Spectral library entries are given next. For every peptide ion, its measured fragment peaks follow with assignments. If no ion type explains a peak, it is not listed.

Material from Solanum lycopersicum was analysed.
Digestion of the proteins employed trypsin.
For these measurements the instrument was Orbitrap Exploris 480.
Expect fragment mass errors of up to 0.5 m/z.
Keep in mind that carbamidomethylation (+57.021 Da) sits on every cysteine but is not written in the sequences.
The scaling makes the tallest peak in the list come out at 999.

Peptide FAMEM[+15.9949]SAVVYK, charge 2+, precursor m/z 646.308
129.04 : 328 y1-H2O
136.06 : 241 imm(Y)
147.09 : 343 y1
191.11 : 999 a2
219.09 : 927 b2
310.19 : 681 y2
350.09 : 140 b3
409.22 : 504 y3
410.25 : 181 y3 M+1
479.18 : 148 b4
508.30 : 286 y4
537.29 : 197 y9++
579.28 : 187 y5
666.35 : 459 y6
667.31 : 177 y6 M+1
813.43 : 397 y7
814.30 : 140 y7 M+1
942.47 : 645 y8
943.46 : 210 y8 M+1
1073.50 : 439 y9
1144.53 : 188 y10
Estimated probability: 99%